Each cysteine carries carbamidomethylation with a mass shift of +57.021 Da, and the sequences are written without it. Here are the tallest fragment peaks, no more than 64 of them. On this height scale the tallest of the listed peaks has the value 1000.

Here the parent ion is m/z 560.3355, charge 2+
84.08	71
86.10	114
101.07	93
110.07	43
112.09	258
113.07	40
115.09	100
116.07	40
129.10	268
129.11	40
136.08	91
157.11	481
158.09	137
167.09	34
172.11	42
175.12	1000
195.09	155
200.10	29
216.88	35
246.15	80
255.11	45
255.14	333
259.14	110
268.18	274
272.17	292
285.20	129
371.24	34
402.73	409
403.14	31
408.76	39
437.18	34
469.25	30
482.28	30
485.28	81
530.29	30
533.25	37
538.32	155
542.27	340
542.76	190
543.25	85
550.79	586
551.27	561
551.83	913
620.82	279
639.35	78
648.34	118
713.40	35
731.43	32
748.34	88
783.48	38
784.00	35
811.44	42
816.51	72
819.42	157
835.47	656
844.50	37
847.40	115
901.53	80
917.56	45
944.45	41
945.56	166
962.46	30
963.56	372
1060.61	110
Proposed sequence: RKPVYSLTR
Match confidence: 0.99
Mods: none; Molecular formula: C50H86N16O13; Error: +0.4 ppm; Share of listed intensity explained: 49%; Bond coverage: 6 of 8; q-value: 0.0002; Observed mass: 1118.656 Da
Interpreted peaks:
84.08 → Imm-K-NH3
86.10 → Imm-L/I
112.09 → Imm-R-NH3
129.11 → a1
136.08 → Imm-Y
157.11 → y1-H2O
158.09 → y1-NH3
175.12 → y1
259.14 → y2-NH3
268.18 → b2-NH3
285.20 → b2
371.24 → y3-H2O
482.28 → y8 2+
551.83 → precursor-NH3 2+
639.35 → y5
713.40 → b6-H2O
731.43 → b6
816.51 → a7
835.47 → y7
844.50 → b7
917.56 → a8
945.56 → b8
963.56 → y8
Probable second peptide in the scan: QADRYNVPR [z=2] - b2 200.10, y2 272.17, y4 485.28, y5 648.34, b6 748.34, b7 847.40

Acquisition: Species sampled: Frankia alni ACN14a. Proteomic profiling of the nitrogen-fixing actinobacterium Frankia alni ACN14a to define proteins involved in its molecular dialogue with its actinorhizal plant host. Proteins were digested with trypsin. The experiment used Q Exactive as its mass spectrometer.